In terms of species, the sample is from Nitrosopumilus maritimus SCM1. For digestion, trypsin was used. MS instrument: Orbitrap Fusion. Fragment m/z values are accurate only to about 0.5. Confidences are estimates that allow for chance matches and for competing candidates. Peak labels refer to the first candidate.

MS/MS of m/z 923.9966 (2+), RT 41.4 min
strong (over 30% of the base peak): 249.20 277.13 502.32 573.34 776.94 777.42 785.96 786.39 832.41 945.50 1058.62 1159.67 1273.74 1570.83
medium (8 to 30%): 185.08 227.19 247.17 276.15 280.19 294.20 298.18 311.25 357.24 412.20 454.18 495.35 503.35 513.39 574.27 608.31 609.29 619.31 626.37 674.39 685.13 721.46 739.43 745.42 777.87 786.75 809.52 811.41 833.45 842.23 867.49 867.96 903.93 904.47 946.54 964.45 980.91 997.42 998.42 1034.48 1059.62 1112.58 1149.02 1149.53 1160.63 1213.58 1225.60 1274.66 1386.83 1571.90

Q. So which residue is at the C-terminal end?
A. Residue: lysine (K).

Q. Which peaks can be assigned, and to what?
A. 945.50 is y9 | 785.96 is y15 2+ | 502.32 is y4 | 1273.74 is y12 | 832.41 is y8 | 1570.83 is y15 | 249.20 is a2 | 1058.62 is y10 | 277.13 is b2 | 573.34 is y5 | 1159.67 is y11 | 776.94 is y15-H2O 2+ | 674.39 is y6 | 745.42 is y7 | 867.49 is y16 2+ | 946.54 is y9 isotope | 1571.90 is b15 | 833.45 is y8 isotope | 1160.63 is y11 isotope | 1059.62 is y10 isotope | 357.24 is b3-NH3 | 574.27 is y5 isotope | 1386.83 is y13 | 276.15 is y2 | 503.35 is y4 isotope

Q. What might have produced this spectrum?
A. IYPSINTILSATAPEEK (prob. 99%)

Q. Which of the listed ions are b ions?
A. b2 and b15.

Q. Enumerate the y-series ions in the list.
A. y2, y4, y5, y6, y7, y8, y9, y10, y11, y12, y13, y15 and y16.

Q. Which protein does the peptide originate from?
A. PD-(D/E)XK endonuclease-like domain-containing protein (Nmar_0906, A9A291), residues 31 to 47.

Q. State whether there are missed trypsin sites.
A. No missed cleavages.